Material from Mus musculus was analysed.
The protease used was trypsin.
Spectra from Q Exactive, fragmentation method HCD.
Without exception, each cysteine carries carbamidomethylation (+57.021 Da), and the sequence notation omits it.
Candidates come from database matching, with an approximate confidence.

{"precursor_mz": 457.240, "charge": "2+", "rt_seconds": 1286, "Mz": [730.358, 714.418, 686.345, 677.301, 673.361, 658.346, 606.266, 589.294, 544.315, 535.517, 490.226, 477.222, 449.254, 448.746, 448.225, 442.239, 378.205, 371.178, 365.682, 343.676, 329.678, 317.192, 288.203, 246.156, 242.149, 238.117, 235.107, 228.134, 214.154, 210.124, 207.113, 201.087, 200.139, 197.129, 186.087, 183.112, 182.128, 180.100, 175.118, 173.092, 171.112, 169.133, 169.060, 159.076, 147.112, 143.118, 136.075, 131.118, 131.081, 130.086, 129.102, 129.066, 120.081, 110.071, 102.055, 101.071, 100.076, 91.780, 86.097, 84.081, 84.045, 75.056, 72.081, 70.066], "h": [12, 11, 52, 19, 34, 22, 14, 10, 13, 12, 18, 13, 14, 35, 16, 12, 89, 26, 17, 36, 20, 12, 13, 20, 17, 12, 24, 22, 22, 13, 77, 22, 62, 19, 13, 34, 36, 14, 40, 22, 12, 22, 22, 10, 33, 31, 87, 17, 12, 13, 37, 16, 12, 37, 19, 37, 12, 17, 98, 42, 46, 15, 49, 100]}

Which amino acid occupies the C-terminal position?
Arginine, written R.

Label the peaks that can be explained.
y1: 175.118
y2: 246.156
y4: 490.226
y5: 589.294
y6: 686.345
y6++: 343.676
b2: 228.134
b2-H2O: 210.124
a1: 101.071
a2: 200.139
Imm-P: 70.066
Imm-V: 72.081
Imm-E-H2O: 84.045
Imm-E: 102.055

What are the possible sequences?
QVPVDEAR (99%)

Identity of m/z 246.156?
Assignment for m/z 246.156: y2, i.e. the last 2 residues (AR), charge 1+.

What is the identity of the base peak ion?
At m/z 70.066: Imm-P, corresponding to the immonium ion of proline.